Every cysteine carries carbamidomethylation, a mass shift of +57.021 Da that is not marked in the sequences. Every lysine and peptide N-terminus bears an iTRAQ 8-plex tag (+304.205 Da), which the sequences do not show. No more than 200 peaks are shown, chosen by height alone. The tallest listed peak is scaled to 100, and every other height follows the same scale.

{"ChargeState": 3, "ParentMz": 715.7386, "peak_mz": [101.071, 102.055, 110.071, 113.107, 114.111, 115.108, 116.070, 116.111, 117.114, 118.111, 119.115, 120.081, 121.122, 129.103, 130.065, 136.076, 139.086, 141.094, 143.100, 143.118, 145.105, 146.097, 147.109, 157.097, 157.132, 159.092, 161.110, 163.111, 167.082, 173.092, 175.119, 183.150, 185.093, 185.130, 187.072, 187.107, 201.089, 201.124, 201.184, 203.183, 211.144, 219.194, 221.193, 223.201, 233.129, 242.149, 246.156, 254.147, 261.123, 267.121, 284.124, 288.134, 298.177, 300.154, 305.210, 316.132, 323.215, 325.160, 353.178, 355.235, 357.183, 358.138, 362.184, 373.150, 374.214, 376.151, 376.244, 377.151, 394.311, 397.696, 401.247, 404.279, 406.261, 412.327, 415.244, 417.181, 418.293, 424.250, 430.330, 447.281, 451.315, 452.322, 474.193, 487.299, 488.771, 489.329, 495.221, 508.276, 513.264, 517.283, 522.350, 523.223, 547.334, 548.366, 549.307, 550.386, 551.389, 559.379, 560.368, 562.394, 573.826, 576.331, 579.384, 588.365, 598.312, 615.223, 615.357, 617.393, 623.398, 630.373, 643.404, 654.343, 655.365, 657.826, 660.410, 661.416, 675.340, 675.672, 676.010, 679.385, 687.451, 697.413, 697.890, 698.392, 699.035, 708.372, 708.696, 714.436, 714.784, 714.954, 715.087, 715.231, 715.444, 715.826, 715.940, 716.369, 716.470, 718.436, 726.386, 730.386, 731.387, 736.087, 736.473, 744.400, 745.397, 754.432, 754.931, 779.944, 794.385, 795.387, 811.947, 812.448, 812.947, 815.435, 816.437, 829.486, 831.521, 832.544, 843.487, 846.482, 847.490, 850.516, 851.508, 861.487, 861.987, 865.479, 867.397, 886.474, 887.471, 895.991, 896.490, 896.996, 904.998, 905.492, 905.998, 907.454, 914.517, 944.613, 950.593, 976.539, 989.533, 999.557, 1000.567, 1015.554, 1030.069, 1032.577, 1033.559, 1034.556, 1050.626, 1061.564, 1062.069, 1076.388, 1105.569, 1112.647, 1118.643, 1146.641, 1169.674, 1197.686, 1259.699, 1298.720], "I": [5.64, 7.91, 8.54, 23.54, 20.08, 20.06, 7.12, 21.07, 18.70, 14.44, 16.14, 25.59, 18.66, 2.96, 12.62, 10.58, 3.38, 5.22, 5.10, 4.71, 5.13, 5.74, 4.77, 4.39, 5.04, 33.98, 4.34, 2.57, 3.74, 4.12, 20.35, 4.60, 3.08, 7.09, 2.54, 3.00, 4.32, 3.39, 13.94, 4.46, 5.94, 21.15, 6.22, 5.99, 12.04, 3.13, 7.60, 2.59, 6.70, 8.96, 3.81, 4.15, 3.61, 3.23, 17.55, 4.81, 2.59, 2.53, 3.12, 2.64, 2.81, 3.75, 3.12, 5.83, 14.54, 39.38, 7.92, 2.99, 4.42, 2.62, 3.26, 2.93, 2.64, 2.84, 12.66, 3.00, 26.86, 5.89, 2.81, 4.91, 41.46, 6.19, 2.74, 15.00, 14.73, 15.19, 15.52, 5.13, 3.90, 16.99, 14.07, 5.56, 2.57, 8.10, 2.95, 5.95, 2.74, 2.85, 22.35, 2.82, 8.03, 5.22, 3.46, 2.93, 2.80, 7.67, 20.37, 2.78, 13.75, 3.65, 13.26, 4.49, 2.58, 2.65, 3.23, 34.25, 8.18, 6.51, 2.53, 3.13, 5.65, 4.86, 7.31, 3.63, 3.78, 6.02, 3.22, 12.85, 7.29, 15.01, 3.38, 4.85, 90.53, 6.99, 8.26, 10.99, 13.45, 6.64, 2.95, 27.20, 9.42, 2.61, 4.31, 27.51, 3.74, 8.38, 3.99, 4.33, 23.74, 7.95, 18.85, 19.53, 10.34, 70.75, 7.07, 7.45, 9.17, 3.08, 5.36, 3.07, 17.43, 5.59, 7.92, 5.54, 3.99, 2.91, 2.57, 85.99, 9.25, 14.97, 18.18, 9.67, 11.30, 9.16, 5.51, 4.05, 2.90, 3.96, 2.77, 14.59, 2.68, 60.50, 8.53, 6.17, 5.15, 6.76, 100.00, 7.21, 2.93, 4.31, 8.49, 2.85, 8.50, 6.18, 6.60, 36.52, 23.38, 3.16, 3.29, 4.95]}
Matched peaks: b7 1033.559 | y8 886.474 | y7 815.435 | y9 999.557 | b8 1146.641 | b4 661.416 | immonium W 159.092 | y6 744.400 | b1 418.293 | reporter 113.107 | y11 1169.674 | b3 560.368 | reporter 116.111 | y5 615.357 | y1 175.119 | reporter 114.111 | reporter 115.108 | reporter 117.114 | reporter 121.122 | cleaved tag 305.210 | b5 847.490 | reporter 119.115 | b2 489.329 | y4 487.299 | b6 976.539 | y3 374.214 | reporter 118.111 | b4-H2O 643.404 | y8 iso1 887.471 | y9 iso1 1000.567 | immonium E 102.055 | y2 246.156 | b5-H2O 829.486 | b7 iso1 1034.556 | internal LA 185.130 | y7 iso1 816.437 | a8 1118.643 | y10 1112.647 | b7-H2O 1015.554 | internal WEG 373.150 | immonium Q 101.071 | y11-H2O^2 576.331 | internal LA-CO 157.132 | y12 1298.720 | internal TW 288.134 | internal AT 173.092 | y6 iso1 745.397 | internal EGI 300.154 | internal QL 242.149 | y6-H2O 726.386 | y3-NH3 357.183 | internal GILA 355.235 | internal EG 187.072
Suggested sequence: LAATWEGILAAEQLQAR 99%
Formula: C89[13C]7H157N26[15N]O28
Calculated mass: 2144.1897 Da
Mass error: +2.0 ppm
Share of listed intensity explained: 46%
Bonds covered: 16 of 16
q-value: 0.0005
Protein: Transaldolase (PTTT1_LOCUS36928, A0A8J9X4T6)
Residues: 196-212
Species: Phaeodactylum tricornutum

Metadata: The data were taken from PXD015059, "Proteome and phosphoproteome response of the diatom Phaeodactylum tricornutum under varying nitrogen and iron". The sample originates from Phaeodactylum tricornutum. Trypsin digestion, iTRAQ 8-plex labelling, fractionation, IMAC phosphopeptide enrichment for phospho runs, LC-MS/MS on LTQ Orbitrap Velos or Velos Pro. Sample conditions: material: cells. Digestion protease: trypsin. The peptides were measured on LTQ Orbitrap Velos.